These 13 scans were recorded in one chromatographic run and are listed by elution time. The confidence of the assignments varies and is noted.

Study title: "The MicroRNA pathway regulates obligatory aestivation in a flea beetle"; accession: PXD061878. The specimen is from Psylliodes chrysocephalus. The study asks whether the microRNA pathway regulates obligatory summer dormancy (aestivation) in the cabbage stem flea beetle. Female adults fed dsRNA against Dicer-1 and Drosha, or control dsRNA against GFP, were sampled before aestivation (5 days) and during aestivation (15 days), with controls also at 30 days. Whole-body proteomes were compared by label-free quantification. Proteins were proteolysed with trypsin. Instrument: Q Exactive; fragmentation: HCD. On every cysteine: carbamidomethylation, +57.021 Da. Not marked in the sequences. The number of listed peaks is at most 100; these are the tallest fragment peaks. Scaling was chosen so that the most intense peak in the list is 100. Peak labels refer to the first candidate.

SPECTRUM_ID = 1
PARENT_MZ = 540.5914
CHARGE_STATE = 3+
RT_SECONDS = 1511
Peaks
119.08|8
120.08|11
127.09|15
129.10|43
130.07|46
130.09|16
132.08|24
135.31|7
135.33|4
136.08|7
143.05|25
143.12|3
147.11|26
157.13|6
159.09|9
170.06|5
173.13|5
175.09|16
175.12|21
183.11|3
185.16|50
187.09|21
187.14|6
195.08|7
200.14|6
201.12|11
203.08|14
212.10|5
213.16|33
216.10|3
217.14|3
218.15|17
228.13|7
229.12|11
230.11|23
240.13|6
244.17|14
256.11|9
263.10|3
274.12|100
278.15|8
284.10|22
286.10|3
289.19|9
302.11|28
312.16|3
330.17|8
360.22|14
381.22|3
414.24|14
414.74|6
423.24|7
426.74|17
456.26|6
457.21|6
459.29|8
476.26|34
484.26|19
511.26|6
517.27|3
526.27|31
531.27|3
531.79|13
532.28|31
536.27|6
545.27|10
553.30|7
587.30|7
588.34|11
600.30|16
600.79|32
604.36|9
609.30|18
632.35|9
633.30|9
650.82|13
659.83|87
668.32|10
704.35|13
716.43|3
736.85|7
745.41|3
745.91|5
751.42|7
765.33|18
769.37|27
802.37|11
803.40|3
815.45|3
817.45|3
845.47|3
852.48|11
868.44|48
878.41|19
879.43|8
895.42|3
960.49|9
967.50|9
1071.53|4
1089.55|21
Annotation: y1 +K at 147.11, y2 +A at 218.15, y3 +A at 289.19, y4 +A at 360.22, y5 +V at 459.29, y6 +E at 588.34, y7 +K at 716.43, y8 +E at 845.47, y8++ at 423.24, y9 +D at 960.49, y10 +E at 1089.55, y10++ at 545.27, y11++ +Q at 609.30, y12++ +T at 659.83, b2 +DW at 302.11, y1-H2O at 129.10, y1-NH3 at 130.09, y2-H2O at 200.14, y2-NH3 at 201.12, y8-H2O++ at 414.24, y10-H2O at 1071.53, y10-H2O++ at 536.27, y11-H2O++ at 600.30, y11-NH3++ at 600.79, y12-H2O++ at 650.82, b2-H2O at 284.10, a2 at 274.12, imm W at 159.09
Proposed sequence: DWTQEDEKEVAAAK
ID confidence: 0.99
Explained intensity: 39% | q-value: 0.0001 | Source protein: Succinate--CoA ligase [ADP-forming] subunit beta, mitochondrial (PSYICH_LOCUS8601, A0A9P0CZ46)

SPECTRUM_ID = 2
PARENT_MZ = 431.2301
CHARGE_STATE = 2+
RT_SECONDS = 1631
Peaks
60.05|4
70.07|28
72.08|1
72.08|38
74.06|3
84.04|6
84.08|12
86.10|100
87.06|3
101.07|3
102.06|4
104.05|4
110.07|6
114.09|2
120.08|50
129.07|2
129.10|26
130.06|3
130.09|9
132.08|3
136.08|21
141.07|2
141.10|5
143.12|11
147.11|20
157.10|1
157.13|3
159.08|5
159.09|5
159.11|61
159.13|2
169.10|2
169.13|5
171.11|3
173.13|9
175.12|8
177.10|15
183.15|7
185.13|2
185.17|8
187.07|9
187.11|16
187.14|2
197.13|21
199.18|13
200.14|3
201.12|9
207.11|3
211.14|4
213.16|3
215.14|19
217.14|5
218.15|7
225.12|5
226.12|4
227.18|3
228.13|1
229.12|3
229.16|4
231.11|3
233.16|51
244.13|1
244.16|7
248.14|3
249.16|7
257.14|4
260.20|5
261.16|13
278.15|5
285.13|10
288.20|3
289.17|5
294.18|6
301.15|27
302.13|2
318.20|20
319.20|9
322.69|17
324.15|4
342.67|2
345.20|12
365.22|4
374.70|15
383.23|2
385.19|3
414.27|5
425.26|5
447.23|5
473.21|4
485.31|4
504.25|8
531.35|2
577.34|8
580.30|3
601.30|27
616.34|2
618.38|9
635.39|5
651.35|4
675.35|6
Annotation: y1 +K at 147.11, y2 +N at 261.16, y3 +W at 447.23, y5 +DI at 675.35, b2 +SV at 187.11, b3 +D at 302.13, b5 +IW at 601.30, y1-H2O at 129.10, y1-NH3 at 130.09, y2-NH3 at 244.13, b2-H2O at 169.10, a1 at 60.05, a2 at 159.11, imm V at 72.08, imm K-NH3 at 84.08, imm L/I at 86.10, imm N at 87.06, imm W at 159.09
Proposed sequence: SVDIWNK
ID confidence: 0.70

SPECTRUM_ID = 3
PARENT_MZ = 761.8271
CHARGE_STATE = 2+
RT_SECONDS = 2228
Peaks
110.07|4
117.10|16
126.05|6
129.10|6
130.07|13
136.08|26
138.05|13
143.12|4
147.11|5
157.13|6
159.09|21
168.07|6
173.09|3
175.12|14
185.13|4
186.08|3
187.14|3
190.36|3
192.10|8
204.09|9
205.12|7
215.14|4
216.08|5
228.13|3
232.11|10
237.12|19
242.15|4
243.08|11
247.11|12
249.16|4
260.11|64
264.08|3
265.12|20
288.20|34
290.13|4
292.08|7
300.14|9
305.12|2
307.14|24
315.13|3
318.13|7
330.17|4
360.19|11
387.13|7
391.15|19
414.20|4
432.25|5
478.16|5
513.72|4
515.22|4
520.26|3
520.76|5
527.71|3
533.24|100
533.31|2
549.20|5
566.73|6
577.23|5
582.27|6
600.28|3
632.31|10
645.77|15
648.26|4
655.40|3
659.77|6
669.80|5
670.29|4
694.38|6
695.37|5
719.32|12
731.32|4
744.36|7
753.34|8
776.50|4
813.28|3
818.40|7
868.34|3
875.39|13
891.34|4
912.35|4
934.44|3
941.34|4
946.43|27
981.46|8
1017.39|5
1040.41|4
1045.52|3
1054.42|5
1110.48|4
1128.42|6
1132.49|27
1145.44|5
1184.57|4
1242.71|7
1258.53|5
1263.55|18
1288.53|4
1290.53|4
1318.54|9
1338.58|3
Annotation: y1 +K at 147.11, y2 +C at 307.14, y4 +PE at 533.24, y5 +V at 632.31, y7 +DQ at 875.39, y8 +A at 946.43, y10 +MW at 1263.55, b2 +VC at 260.11, b3 +M at 391.15, b4 +W at 577.23, b5 +A at 648.26, b7 +DQ at 891.34, y1-H2O at 129.10, y4-H2O at 515.22, a2 at 232.11, int. ADQ at 315.13, int. PEC at 387.13, int. ADQV at 414.20, int. CMW at 478.16, imm W at 159.09
Proposed sequence: VCMWADQVPECK
ID confidence: 0.99
Explained intensity: 39% | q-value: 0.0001 | Source protein: Chitin-binding type-2 domain-containing protein (PSYICH_LOCUS14834, A0A9P0GFN5)

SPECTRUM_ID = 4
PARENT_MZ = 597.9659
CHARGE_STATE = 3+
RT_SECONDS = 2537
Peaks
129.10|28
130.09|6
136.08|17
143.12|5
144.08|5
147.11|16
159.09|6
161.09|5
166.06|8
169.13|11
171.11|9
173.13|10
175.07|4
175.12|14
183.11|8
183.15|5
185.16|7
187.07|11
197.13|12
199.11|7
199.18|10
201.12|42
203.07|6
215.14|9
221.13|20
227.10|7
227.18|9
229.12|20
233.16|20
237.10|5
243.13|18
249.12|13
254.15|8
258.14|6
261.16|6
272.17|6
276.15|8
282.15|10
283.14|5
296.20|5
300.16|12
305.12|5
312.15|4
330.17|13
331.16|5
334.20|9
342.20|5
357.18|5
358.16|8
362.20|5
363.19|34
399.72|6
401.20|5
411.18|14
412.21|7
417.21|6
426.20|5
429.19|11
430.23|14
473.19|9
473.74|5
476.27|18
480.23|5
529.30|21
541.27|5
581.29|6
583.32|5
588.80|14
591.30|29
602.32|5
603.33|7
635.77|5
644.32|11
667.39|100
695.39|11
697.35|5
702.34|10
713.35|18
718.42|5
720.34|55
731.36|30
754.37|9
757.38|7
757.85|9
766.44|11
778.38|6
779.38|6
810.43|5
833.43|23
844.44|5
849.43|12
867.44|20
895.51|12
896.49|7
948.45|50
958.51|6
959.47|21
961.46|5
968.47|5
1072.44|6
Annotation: y1 +K at 147.11, y2 +E at 276.15, y3 +S at 363.19, y4 +I at 476.27, y5 +D at 591.30, y6 +E at 720.34, y7 +I at 833.43, y8 +D at 948.45, b2 +SD at 203.07, b3 +K at 331.16, b4 +V at 430.23, b5 +V at 529.30, b6 +D at 644.32, b7 +S at 731.36, b8 +I at 844.44, b9 +D at 959.47, y1-H2O at 129.10, y1-NH3 at 130.09, y2-H2O at 258.14, y6-H2O at 702.34, b4-H2O at 412.21, b7-H2O at 713.35, b7-H2O++ at 357.18, a2 at 175.07, int. ISE-H2O at 312.15, int. ISE at 330.17, int. IDI at 342.20, int. DIE at 358.16, int. VVDS at 401.20, int. DIED at 473.19
Proposed sequence: SDKVVDSIDIEDISEK
ID confidence: 0.99
Explained intensity: 40% | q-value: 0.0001 | Source protein: CDGSH iron-sulfur domain-containing protein 2 homologue (PSYICH_LOCUS2289, A0A9P0CHN1)

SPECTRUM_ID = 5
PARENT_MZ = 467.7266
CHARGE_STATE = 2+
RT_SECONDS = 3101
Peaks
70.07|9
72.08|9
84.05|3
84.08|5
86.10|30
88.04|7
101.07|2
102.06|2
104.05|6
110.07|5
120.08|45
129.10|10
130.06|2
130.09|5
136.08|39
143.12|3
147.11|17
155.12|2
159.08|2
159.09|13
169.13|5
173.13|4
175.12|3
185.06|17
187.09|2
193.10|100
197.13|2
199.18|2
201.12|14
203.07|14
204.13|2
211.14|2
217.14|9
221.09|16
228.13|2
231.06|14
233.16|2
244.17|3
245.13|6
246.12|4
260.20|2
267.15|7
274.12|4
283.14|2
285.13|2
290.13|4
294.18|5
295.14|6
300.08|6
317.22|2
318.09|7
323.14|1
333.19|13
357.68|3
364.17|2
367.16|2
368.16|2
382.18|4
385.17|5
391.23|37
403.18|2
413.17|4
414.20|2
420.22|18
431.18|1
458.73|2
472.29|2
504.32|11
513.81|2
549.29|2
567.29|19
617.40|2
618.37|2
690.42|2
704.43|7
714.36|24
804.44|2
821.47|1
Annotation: y1 +K at 147.11, y2 +W at 333.19, y3 +S at 420.22, y4 +F at 567.29, y5 +F at 714.36, y5++ at 357.68, b2 +GY at 221.09, b3 +F at 368.16, y1-H2O at 129.10, y1-NH3 at 130.09, y4-H2O at 549.29, a2 at 193.10, int. SW-CO at 246.12, int. FF-CO at 267.15, int. SW at 274.12, int. FF at 295.14, int. FFS-H2O at 364.17, int. FFS at 382.18, imm K-NH3 at 84.08, imm F at 120.08, imm Y at 136.08, imm W at 159.09
Proposed sequence: GYFFSWK
ID confidence: 0.98
Explained intensity: 55% | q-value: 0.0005 | Source protein: C-type lectin domain-containing protein (PSYICH_LOCUS3506, A0A9P0CLZ9)
Looks chimeric with: DDSIIPFK/2 at m/z 467.75, with b2 at 231.06, y2 at 294.18, b3 at 318.09, y3 at 391.23, b4 at 431.18, y4 at 504.32, y5 at 617.40, y6 at 704.43

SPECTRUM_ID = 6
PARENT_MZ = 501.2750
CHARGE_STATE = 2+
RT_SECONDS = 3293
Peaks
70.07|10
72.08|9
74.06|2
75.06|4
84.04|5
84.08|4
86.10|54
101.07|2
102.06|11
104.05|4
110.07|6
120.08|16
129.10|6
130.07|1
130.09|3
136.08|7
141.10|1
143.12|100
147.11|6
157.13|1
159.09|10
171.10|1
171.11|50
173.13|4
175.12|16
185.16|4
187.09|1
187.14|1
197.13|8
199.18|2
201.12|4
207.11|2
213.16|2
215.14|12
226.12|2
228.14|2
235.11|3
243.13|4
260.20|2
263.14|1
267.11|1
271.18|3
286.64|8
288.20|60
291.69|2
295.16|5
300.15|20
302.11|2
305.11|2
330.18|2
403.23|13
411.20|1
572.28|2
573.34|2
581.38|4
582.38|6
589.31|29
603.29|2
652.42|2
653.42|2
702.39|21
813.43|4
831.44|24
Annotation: y1 +R at 175.12, y2 +I at 288.20, y3 +D at 403.23, y4 +W at 589.31, y4++ at 295.16, y5 +I at 702.39, y6 +E at 831.44, b2 +GI at 171.11, b3 +E at 300.15, y2-NH3 at 271.18, y4-NH3 at 572.28, y4-NH3++ at 286.64, y6-H2O at 813.43, a2 at 143.12, int. IE-CO at 215.14, int. IE at 243.13, int. WD at 302.11, imm E-H2O at 84.04, imm L/I at 86.10, imm E at 102.06, imm W at 159.09
Proposed sequence: GIEIWDIR
ID confidence: 0.99
Explained intensity: 75% | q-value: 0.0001 | Source protein: glycerol kinase (PSYICH_LOCUS2787, A0A9P0CCL2)

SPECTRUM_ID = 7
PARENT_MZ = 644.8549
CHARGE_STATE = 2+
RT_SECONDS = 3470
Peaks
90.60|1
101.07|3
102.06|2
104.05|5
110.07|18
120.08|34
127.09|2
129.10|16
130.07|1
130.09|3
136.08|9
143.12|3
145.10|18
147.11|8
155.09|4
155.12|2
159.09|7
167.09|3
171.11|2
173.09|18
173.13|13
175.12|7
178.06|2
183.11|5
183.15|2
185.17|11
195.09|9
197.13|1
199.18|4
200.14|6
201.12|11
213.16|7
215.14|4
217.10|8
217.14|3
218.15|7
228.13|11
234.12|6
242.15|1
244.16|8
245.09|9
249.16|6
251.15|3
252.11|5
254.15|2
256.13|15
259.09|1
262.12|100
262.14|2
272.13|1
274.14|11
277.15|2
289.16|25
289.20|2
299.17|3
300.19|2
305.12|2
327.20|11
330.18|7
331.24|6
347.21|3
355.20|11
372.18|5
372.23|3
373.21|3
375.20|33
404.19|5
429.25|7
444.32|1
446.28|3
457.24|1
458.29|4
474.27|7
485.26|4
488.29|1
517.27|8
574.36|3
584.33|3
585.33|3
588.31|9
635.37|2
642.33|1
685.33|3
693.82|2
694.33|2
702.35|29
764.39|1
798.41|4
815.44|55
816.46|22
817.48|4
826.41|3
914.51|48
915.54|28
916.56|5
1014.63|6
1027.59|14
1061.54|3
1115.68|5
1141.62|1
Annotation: y1 +R at 175.12, y2 +N at 289.16, y3 +D at 404.19, y4 +L at 517.27, y5 +A at 588.31, y6 +N at 702.35, y7 +L at 815.44, y8 +V at 914.51, y9 +I at 1027.59, b2 +FN at 262.12, b3 +I at 375.20, b4 +V at 474.27, y2-NH3 at 272.13, y6-NH3 at 685.33, y7-NH3 at 798.41, b2-NH3 at 245.09, b4-NH3 at 457.24, a2 at 234.12, a3 at 347.21, a4 at 446.28, int. IV-CO at 185.17, int. NI-CO at 200.14, int. IV at 213.16, int. NI at 228.13, int. LNA at 299.17, int. NIV at 327.20, imm F at 120.08
Proposed sequence: FNIVLNALDNR
ID confidence: 0.99
Explained intensity: 53% | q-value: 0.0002 | Source protein: SUMO-activating enzyme subunit (PSYICH_LOCUS6009, A0A9P0GBM9)
Looks chimeric with: TATVVLEEIIAK/2 at m/z 643.88, with y1 at 147.11, b2 at 173.09, y2 at 218.15, b3 at 274.14, y3 at 331.24, b4 at 373.21, y4 at 444.32

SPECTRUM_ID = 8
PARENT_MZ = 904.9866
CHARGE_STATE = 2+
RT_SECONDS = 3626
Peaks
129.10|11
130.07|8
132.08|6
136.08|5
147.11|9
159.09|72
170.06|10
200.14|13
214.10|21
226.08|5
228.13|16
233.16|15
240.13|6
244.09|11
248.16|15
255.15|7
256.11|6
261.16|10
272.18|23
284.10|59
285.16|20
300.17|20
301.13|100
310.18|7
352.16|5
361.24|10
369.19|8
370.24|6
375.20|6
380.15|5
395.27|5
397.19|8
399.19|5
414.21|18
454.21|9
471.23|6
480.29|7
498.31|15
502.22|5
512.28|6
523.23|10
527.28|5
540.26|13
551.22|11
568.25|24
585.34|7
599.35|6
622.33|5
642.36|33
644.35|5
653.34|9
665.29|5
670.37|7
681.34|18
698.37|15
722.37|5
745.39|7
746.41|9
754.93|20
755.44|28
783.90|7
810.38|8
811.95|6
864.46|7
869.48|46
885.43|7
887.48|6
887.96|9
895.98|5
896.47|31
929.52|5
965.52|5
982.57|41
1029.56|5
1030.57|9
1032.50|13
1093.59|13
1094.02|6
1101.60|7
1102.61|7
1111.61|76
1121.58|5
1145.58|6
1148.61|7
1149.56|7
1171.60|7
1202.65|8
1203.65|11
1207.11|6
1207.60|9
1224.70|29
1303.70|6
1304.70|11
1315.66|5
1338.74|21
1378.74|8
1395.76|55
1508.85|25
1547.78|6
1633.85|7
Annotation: y1 +K at 147.11, y2 +T at 248.16, y3 +L at 361.24, y4 +H at 498.31, y6 +GS at 642.36, y7 +L at 755.44, y8 +N at 869.48, y9 +I at 982.57, y10 +E at 1111.61, y11 +I at 1224.70, y12 +N at 1338.74, y13 +G at 1395.76, y14 +L at 1508.85, y14++ at 754.93, y15++ +N at 811.95, b2 +WN at 301.13, b3 +L at 414.21, b4 +G at 471.23, y1-H2O at 129.10, y10-H2O at 1093.59, y13-NH3 at 1378.74, y14-NH3++ at 746.41, b2-NH3 at 284.10, b3-NH3 at 397.19, b4-NH3 at 454.21, b5-NH3 at 568.25, b6-NH3 at 681.34, b7-NH3 at 810.38, b11-NH3 at 1207.60, parent-H2O++ at 895.98, parent-NH3++ at 896.47, int. NL-CO at 200.14, int. NL at 228.13, int. NLG at 285.16, imm W at 159.09
Proposed sequence: WNLGNIEINLGSHLTK
ID confidence: 0.99
Explained intensity: 63% | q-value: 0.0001 | Source protein: Dolichyl-diphosphooligosaccharide--protein glycosyltransferase subunit 2 (PSYICH_LOCUS5376, A0A9P0CQR2)

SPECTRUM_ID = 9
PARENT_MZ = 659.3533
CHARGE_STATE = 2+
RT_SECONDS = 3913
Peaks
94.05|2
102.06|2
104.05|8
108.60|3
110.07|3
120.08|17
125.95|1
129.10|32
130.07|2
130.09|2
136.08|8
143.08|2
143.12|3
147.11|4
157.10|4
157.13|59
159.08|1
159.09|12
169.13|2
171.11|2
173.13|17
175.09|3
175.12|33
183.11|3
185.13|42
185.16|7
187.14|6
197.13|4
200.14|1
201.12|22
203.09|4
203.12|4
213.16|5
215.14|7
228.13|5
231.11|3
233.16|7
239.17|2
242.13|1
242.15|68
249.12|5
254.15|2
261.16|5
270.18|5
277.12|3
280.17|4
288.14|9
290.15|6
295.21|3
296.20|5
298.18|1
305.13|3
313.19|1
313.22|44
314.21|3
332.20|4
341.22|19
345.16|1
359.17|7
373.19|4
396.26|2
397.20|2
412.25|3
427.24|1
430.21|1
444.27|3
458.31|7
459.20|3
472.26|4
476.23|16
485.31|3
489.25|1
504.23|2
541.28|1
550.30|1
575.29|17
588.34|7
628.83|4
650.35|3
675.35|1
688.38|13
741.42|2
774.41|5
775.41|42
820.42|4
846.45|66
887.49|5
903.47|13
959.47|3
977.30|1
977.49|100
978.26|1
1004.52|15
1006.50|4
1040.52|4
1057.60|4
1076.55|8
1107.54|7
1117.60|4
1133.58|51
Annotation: y1 +R at 175.12, y2 +D at 290.15, y3 +W at 476.23, y4 +V at 575.29, y5 +L at 688.38, y6 +S at 775.41, y7 +A at 846.45, y8 +M at 977.49, y8++ at 489.25, y9 +V at 1076.55, y10 +G at 1133.58, b2 +AL at 185.13, b3 +G at 242.15, b4 +V at 341.22, y3-NH3 at 459.20, y8-H2O at 959.47, a2 at 157.13, a4 at 313.22, parent-H2O++ at 650.35, int. GV-CO at 129.10, int. LG-CO at 143.12, int. GV at 157.10, int. AS at 159.08, int. LG at 171.11, int. SL-CO at 173.13, int. MA-CO at 175.09, int. SL-H2O at 183.11, int. SL at 201.12, int. MA at 203.09, int. VM-CO at 203.12, int. VM at 231.11, int. LGV at 270.18, int. GVM at 288.14, int. GVMA at 359.17, imm M at 104.05, imm W at 159.09
Proposed sequence: ALGVMASLVWDR
ID confidence: 0.99
Explained intensity: 75% | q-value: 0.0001 | Source protein: Citrate synthase (PSYICH_LOCUS8557, A0A9P0CYN4)
Looks chimeric with: IVTWMQSWIR/2 at m/z 660.35, with b2 at 213.16, b3 at 314.21, y6 at 820.42, y7 at 1006.50, y8 at 1107.54

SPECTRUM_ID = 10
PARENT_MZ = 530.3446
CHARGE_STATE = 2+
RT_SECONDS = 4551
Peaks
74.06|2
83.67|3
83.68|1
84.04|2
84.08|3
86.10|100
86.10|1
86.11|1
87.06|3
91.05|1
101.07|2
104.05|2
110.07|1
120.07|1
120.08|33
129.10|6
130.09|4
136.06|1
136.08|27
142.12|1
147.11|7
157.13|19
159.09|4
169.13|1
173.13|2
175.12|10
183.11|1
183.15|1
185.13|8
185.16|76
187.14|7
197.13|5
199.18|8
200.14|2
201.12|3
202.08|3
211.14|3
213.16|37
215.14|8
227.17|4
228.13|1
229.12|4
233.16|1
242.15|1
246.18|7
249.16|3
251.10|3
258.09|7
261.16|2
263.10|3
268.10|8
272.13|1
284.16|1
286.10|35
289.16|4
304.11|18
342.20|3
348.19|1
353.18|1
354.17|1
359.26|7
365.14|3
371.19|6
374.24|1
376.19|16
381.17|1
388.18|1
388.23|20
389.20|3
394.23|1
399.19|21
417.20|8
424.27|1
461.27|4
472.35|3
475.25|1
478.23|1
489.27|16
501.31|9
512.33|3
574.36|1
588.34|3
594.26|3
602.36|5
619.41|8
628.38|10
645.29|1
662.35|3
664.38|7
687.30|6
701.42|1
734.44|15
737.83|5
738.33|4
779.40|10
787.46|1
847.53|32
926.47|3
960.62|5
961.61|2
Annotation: y1 +K at 147.11, y2 +V at 246.18, y3 +I at 359.26, y4 +L at 472.35, y5 +F at 619.41, y6 +D at 734.44, y7 +L at 847.53, y7++ at 424.27, b2 +VL at 213.16, b5 +LDF at 588.34, b6 +L at 701.42, y1-H2O at 129.10, y1-NH3 at 130.09, a2 at 185.16, int. LL-CO at 199.18, int. LD-CO at 201.12, int. LL at 227.17, int. LD at 229.12, int. FL-CO at 233.16, int. FL at 261.16, int. DF at 263.10, int. LLD at 342.20, int. FLI at 374.24, int. LDF at 376.19, int. LLDF at 489.27, imm K-NH3 at 84.08, imm L/I at 86.10, imm F at 120.08
Proposed sequence: VLLDFLIVK
ID confidence: 0.99
Explained intensity: 53% | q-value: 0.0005 | Source protein: FAS-associated factor 1 (PSYICH_LOCUS13245, A0A9P0D838)

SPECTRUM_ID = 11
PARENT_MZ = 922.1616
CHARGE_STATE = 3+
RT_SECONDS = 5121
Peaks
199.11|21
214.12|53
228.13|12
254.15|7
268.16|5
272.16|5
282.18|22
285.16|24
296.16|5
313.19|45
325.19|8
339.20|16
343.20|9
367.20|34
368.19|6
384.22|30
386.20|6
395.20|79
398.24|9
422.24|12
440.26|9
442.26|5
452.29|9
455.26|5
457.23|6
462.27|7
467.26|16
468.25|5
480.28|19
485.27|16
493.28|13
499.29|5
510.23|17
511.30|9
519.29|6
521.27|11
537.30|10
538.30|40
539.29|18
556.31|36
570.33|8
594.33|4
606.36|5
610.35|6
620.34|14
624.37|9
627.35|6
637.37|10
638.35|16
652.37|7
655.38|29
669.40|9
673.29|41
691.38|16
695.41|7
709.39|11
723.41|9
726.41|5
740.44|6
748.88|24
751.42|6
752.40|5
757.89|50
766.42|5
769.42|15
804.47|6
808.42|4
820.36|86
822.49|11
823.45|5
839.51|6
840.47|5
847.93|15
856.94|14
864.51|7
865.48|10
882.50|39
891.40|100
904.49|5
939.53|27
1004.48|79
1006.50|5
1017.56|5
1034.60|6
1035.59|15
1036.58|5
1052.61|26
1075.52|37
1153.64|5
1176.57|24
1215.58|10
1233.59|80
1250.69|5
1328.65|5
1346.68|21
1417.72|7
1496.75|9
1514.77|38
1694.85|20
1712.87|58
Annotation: y3 +GYR at 395.20, y4 +D at 510.23, y5 +Y at 673.29, y6 +F at 820.36, y7 +A at 891.40, y8 +L at 1004.48, y9 +A at 1075.52, y10 +T at 1176.57, y11 +G at 1233.59, y12 +L at 1346.68, y13 +A at 1417.72, y14 +P at 1514.77, y14++ at 757.89, y16 +PT at 1712.87, y16++ at 856.94, b2 +NV at 214.12, b3 +V at 313.19, b4 +A at 384.22, b5 +T at 485.27, b6 +A at 556.31, b7 +V at 655.38, b8 +N at 769.42, b9 +L at 882.50, b10 +G at 939.53, b11 +I at 1052.61, y11-H2O at 1215.58, y12-H2O at 1328.65, y14-H2O at 1496.75, y14-H2O++ at 748.88, y16-H2O at 1694.85, y16-H2O++ at 847.93, b3-NH3 at 296.16, b4-NH3 at 367.20, b5-H2O at 467.26, b6-H2O at 538.30, b7-H2O at 637.37, b7-NH3 at 638.35, b8-NH3 at 752.40, b9-NH3 at 865.48, b11-H2O at 1034.60, b11-NH3 at 1035.59, int. PT at 199.11, int. NL at 228.13, int. VAT-H2O at 254.15, int. GIP at 268.16, int. VAT at 272.16, int. PAL at 282.18, int. AVN at 285.16, int. PALG at 339.20, int. VATA at 343.20, int. TAVN at 386.20, int. AVNL at 398.24, int. PTPAL at 480.28, int. PTPALG at 537.30
Proposed sequence: NVVATAVNLGIPTPALGTALAFYDGYR
ID confidence: 0.99
Explained intensity: 81% | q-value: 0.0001 | Source protein: 6-phosphogluconate dehydrogenase, decarboxylating (PSYICH_LOCUS13550, A0A9P0D8A9)

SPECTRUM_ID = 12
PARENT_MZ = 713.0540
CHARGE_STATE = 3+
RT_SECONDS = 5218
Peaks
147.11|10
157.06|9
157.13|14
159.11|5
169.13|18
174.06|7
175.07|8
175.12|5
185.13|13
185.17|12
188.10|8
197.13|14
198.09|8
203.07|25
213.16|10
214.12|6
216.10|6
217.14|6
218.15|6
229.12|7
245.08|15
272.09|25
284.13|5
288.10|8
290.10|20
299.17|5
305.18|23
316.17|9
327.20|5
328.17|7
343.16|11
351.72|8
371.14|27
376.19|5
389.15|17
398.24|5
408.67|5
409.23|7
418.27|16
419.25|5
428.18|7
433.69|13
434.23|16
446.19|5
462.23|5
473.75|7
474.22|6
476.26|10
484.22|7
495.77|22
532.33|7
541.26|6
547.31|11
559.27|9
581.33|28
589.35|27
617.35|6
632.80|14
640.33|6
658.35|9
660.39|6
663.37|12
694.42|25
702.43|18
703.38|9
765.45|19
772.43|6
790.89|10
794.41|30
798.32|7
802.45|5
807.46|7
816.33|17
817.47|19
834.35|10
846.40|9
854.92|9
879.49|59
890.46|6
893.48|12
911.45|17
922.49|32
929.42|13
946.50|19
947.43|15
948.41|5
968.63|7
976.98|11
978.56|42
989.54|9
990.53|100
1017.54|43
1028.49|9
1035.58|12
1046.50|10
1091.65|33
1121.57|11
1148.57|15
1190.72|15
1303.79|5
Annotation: y1 +K at 147.11, y2 +A at 218.15, y3 +S at 305.18, y4 +L at 418.27, y5 +Y at 581.33, y6 +L at 694.42, y7 +A at 765.45, y8 +N at 879.49, y9 +V at 978.56, y10 +L at 1091.65, y11 +V at 1190.72, y12 +L at 1303.79, b2 +SD at 203.07, b3 +S at 290.10, b9 at 834.35, b10 +L at 947.43, b11 +V at 1046.50, b3-H2O at 272.09, b9-H2O at 816.33, b10-H2O at 929.42, b11-H2O at 1028.49, a2 at 175.07, int. NAL at 299.17, int. LVN at 327.20, int. LVNA at 398.24, int. NALY at 462.23
Proposed sequence: SDSVSDATALVLVNALYLSAK
ID confidence: 0.99
Explained intensity: 33% | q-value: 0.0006 | Source protein: Serpin domain-containing protein (PSYICH_LOCUS8965, A0A9P0GFL0)

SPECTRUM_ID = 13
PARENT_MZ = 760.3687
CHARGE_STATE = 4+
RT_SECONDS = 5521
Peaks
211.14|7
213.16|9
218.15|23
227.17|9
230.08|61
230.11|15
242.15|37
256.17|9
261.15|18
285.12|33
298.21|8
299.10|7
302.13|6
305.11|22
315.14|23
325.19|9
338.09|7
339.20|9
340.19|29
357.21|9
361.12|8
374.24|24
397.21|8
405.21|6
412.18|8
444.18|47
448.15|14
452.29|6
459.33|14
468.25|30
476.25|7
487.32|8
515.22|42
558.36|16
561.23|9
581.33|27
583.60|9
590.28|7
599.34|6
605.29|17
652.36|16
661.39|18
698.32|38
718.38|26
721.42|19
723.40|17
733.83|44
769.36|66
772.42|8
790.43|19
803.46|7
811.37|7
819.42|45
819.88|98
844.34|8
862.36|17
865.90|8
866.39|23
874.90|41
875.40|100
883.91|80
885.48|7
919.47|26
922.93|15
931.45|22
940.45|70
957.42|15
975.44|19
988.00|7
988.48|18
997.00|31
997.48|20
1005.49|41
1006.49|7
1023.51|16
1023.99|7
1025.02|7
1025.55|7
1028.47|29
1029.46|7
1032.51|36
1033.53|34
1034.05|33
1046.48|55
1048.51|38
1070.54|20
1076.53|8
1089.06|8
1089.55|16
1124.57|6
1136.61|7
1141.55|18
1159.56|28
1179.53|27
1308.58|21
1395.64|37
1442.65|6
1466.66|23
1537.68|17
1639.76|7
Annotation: y2 +AK at 218.15, y4 +KI at 459.33, y6 +SD at 661.39, y7 +E at 790.43, y8 +E at 919.47, y9 +E at 1048.51, y10++ +M at 590.28, y11 +E at 1308.58, y12 +S at 1395.64, y12++ at 698.32, y13 +A at 1466.66, y13++ at 733.83, y14 +A at 1537.68, y14++ at 769.36, y15++ +T at 819.88, y16++ +Q at 883.91, y17++ +L at 940.45, y18++ +L at 997.00, y19++ +A at 1032.51, y20++ +L at 1089.06, y21++ +A at 1124.57, b3 +GGD at 230.08, b4 +M at 361.12, b5 +S at 448.15, b6 +L at 561.23, b9 +ETA at 862.36, b10 +L at 975.44, b11 +A at 1046.48, b12 +L at 1159.56, y7-H2O at 772.42, y15-NH3++ at 811.37, y16-H2O++ at 874.90, y16-NH3++ at 875.40, y17-H2O++ at 931.45, y18-H2O++ at 988.00, y18-NH3++ at 988.48, y19-H2O++ at 1023.51, y19-NH3++ at 1023.99, b9-H2O at 844.34, b10-H2O at 957.42, b11-H2O at 1028.47, b12-H2O at 1141.55, int. LL at 227.17, int. QT at 230.11, int. LQ at 242.15, int. ALA at 256.17, int. LAL at 298.21, int. ETA at 302.13, int. DKI at 357.21, y20++ isotope at 1089.55
Proposed sequence: GGDMSLETALALLQTAASEMEEESDKIAK
ID confidence: 0.99
Explained intensity: 61% | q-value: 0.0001 | Source protein: VPS37 C-terminal domain-containing protein (PSYICH_LOCUS9263, A0A9P0CXW8)